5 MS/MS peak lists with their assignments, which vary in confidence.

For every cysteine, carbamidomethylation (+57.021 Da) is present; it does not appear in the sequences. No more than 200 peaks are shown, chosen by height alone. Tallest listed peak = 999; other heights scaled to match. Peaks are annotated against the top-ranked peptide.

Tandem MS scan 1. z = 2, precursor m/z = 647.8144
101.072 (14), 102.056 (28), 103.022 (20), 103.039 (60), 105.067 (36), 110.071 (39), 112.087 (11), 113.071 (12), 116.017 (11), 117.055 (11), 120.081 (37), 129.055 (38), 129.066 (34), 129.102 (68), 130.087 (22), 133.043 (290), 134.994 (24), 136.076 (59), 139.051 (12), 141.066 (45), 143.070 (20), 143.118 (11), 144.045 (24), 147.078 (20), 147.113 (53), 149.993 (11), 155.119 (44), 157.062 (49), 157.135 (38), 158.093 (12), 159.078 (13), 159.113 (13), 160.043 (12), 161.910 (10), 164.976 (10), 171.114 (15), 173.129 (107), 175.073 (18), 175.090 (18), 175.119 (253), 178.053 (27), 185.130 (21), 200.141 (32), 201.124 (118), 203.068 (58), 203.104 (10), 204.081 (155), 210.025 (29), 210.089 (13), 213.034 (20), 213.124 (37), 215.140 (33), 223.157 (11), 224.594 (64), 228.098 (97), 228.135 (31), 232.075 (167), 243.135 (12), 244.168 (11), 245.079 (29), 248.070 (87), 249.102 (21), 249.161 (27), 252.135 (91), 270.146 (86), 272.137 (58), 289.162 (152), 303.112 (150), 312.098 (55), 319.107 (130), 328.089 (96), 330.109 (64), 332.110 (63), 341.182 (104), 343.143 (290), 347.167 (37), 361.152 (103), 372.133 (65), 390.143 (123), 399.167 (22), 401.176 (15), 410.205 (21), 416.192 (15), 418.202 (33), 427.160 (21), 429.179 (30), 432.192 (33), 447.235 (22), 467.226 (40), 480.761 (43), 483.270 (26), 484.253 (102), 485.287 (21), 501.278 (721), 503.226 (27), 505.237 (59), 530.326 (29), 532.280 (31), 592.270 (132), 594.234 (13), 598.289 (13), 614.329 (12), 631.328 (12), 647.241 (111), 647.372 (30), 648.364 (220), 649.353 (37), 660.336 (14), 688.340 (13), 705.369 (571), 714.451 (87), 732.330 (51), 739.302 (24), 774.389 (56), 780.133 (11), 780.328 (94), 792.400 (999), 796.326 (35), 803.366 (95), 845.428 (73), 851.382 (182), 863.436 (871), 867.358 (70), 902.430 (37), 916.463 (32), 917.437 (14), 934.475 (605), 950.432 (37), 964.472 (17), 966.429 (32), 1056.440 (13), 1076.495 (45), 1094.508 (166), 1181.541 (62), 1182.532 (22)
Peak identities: -
Putative peptide: no confident match

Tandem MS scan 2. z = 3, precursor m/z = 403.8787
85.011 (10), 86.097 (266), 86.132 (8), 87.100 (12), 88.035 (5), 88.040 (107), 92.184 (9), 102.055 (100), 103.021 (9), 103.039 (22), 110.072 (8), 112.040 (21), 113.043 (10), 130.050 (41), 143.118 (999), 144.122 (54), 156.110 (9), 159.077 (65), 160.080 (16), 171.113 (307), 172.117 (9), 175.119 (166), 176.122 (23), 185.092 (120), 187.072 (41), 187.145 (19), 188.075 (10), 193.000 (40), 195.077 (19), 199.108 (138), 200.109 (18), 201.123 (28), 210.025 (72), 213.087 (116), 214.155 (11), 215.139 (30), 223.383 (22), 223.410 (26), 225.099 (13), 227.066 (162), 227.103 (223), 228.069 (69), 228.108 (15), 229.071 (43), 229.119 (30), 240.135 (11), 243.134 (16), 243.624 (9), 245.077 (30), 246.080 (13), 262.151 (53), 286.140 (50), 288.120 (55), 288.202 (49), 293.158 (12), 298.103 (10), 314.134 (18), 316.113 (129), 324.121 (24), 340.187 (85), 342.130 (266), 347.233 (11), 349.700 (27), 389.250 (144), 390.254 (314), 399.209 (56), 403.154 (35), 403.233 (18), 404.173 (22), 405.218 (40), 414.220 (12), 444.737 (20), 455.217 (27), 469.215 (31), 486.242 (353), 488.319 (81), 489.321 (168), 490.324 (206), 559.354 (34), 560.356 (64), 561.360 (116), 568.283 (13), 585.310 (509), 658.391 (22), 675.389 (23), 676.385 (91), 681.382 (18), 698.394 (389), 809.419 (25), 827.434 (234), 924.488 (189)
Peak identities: -
Putative peptide: unassigned

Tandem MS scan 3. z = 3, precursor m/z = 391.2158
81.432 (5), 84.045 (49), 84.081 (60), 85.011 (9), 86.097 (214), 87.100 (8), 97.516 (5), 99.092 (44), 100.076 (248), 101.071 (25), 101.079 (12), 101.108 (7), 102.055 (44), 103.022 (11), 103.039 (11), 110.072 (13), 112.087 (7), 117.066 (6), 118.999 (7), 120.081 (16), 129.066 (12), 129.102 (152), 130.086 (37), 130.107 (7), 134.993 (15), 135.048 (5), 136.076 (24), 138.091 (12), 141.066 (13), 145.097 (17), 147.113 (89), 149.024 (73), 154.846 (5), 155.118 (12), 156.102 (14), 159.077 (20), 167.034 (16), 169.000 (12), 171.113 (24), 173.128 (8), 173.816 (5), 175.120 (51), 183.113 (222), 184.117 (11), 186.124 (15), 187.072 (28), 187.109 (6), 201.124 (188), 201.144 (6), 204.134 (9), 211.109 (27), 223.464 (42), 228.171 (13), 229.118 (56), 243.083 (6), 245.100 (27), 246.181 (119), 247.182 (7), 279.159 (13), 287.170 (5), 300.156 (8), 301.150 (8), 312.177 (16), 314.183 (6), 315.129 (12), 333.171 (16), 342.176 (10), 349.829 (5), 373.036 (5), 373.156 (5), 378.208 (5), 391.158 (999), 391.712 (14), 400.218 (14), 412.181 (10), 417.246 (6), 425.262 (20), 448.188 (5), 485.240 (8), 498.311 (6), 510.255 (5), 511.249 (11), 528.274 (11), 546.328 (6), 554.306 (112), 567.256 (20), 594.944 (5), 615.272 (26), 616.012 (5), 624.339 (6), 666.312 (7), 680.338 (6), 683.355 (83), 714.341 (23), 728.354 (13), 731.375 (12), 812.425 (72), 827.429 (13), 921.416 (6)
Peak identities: -
Putative peptide: unassigned

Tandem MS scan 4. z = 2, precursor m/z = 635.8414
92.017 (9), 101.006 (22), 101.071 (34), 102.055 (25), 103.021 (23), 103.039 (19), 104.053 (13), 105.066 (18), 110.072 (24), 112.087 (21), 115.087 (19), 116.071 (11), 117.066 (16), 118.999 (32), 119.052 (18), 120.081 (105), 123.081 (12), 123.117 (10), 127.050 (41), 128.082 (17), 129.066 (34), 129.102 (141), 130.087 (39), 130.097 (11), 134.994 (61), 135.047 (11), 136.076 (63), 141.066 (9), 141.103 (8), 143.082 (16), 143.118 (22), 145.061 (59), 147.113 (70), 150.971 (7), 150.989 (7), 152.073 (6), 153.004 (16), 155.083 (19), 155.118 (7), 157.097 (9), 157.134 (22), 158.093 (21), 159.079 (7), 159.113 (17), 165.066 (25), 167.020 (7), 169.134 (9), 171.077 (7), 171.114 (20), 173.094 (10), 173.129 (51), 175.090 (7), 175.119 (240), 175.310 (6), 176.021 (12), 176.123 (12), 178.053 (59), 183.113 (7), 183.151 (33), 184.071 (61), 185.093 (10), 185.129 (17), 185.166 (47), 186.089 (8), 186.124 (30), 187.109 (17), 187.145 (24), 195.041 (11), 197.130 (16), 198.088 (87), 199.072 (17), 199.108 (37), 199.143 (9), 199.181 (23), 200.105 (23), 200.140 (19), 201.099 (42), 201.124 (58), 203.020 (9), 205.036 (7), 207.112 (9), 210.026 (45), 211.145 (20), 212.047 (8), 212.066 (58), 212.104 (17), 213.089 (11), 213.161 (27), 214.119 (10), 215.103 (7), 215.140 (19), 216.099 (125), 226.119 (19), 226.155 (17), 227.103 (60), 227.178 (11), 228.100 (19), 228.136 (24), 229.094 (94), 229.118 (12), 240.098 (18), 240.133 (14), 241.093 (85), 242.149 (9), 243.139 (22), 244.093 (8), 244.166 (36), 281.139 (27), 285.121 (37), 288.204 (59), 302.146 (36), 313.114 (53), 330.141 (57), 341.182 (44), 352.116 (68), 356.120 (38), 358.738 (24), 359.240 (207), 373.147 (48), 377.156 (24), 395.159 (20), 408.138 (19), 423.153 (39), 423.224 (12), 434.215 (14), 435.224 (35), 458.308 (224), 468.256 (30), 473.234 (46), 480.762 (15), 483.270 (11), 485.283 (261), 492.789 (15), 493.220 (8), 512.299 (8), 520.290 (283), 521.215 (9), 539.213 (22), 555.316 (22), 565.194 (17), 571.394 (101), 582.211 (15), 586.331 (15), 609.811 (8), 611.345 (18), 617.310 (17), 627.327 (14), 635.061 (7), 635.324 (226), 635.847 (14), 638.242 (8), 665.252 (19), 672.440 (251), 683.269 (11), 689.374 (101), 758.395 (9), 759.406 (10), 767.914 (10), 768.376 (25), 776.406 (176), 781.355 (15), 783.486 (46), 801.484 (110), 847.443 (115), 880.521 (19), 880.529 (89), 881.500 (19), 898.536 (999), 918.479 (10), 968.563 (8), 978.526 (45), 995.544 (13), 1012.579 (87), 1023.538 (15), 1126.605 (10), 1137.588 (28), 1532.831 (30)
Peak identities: -
Putative peptide: no peptide assigned

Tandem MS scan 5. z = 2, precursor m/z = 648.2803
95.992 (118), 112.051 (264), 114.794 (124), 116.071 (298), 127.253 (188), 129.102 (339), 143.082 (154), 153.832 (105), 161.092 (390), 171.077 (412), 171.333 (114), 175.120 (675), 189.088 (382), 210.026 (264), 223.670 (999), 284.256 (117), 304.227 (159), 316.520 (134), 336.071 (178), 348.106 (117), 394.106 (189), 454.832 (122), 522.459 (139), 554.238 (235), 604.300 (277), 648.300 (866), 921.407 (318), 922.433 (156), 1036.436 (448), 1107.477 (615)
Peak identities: 175.12 (y1 +R), 921.41 (y7), 1036.44 (y8 +D), 1107.48 (y9 +A), 554.24 (y9^2+), 189.09 (b2 +ST), 171.08 (b2-H2O), 161.09 (a2)
Putative peptide: STADDEMDQKR (0.85)
Organism: Saccharomyces cerevisiae

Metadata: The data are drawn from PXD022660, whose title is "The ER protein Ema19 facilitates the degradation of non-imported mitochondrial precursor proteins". The study's record names Chlamydomonas reinhardtii and Saccharomyces cerevisiae. The protease used was trypsin. The peptides were measured on Q Exactive HF. Where isotope peaks gave a fragment's charge, it was converted to its singly charged m/z.